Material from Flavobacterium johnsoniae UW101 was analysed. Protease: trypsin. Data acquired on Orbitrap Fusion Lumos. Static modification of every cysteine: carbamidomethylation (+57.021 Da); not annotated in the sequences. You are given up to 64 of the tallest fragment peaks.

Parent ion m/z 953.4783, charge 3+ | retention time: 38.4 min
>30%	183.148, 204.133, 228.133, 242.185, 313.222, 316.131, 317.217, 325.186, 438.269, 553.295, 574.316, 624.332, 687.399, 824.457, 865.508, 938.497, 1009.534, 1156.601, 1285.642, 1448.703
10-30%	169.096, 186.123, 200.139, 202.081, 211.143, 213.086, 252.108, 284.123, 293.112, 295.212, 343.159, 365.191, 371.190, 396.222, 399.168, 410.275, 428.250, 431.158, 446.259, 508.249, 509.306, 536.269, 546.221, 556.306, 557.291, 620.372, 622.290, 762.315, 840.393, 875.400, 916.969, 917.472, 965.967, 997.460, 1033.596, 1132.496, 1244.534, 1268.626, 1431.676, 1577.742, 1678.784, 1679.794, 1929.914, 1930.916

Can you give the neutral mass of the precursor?
2857.413 Da, found by subtracting 1.00728 from the m/z and multiplying the difference by 3.

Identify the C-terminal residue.
K = lysine.

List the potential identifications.
* LKAPLNLDPAM[Oxidation]TEYEFANHIQELGK, 99%

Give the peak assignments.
{"169.10": "internal AP", "183.15": "internal PL-CO", "186.12": "y2-H2O", "200.14": "internal KA", "204.13": "y2", "211.14": "internal PL", "213.09": "internal DP", "228.13": "internal LN", "242.19": "b2", "252.11": "internal NH", "284.12": "internal DPA", "293.11": "internal EY", "295.21": "b3-H2O", "313.22": "b3", "316.13": "internal PAM[Oxidation]", "317.22": "y3", "325.19": "internal PLN", "343.16": "internal NLD", "365.19": "internal NHI", "371.19": "internal IQE", "396.22": "internal APLN", "410.28": "b4", "428.25": "y4-H2O", "431.16": "internal DPAM[Oxidation]", "438.27": "internal PLNL", "446.26": "y4", "508.25": "internal HIQE", "546.22": "internal PAM[Oxidation]TE", "553.30": "internal PLNLD", "556.31": "y5-H2O", "557.29": "y5-NH3", "574.32": "y5", "620.37": "b6-NH3", "687.40": "y6", "824.46": "y7", "865.51": "b8", "938.50": "y8", "997.46": "y17++", "1009.53": "y9", "1033.60": "b10", "1156.60": "y10", "1268.63": "y11-NH3", "1285.64": "y11", "1431.68": "y12-NH3", "1448.70": "y12", "1577.74": "y13", "1678.78": "y14", "1679.79": "y14 13C", "1929.91": "y17-CH4SO", "1930.92": "y17-CH4SO 13C"}

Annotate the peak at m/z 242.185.
Assignment for m/z 242.185: b2, i.e. the first 2 residues (LK), charge 1+.

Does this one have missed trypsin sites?
Total missed: 1 (after K2).

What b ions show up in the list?
b2, b3, b4, b8 and b10.

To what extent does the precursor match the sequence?
Compared with the calculated m/z (953.4846), the error amounts to -6.6 ppm.